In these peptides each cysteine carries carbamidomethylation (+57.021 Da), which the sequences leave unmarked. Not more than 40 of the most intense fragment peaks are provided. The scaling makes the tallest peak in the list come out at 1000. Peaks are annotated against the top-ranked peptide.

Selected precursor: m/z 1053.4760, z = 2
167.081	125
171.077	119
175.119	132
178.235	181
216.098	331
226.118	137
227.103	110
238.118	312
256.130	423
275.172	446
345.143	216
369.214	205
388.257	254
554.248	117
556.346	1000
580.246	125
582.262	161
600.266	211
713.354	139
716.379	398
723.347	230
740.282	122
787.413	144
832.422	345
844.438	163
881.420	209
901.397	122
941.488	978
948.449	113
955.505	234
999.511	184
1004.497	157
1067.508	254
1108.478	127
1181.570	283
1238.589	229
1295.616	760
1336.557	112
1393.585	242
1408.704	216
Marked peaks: y3 at 275.172, y4 at 388.257, y6 at 556.346, y7 at 716.379, y8 at 787.413, y9 at 844.438, y10 at 941.488, y11 at 1108.478, y15 at 1336.557, y16 at 1393.585, y20^2 at 881.420, b3 at 216.098, b4 at 345.143, b7 at 600.266, b8 at 713.354, y14-98 at 1181.570, y15-98 at 1238.589, y16-98 at 1295.616, y17-98 at 1408.704, y20-98^2 at 832.422, b7-18 at 582.262, precursor-98^2 at 1004.497, internal PGA at 226.118, internal EP at 227.103, internal PSA-18 at 238.118, internal PSA at 256.130, internal PSAL at 369.214
Candidate: SGAEPSALGGGGGS[+79.9663]PGACPALGAK (very strong)
Intensity explained: 80% | Bonds covered: 13 of 23 | Species: Mus musculus | Measured neutral mass: 2104.937 Da | Specificity: one end was not made by the enzyme | Residues the ladder does not order: S1-A3, P5-A7, P19-A20, G22-K24

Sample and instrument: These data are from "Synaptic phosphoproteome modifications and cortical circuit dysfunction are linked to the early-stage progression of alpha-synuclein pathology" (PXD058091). Sample from Mus musculus. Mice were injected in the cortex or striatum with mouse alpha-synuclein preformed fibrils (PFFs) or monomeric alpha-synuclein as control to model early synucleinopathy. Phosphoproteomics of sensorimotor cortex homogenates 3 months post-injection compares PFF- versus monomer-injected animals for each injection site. The sample: strain: C57; material: sensorimotor cortex homogenate; treatment: monomeric alpha-synuclein (control); time: 3 months post-injection; extract: phosphopeptide enrichment (PolyMAC). Protease used: trypsin. The instrument in this experiment was Orbitrap Fusion Lumos; ions were fragmented by HCD.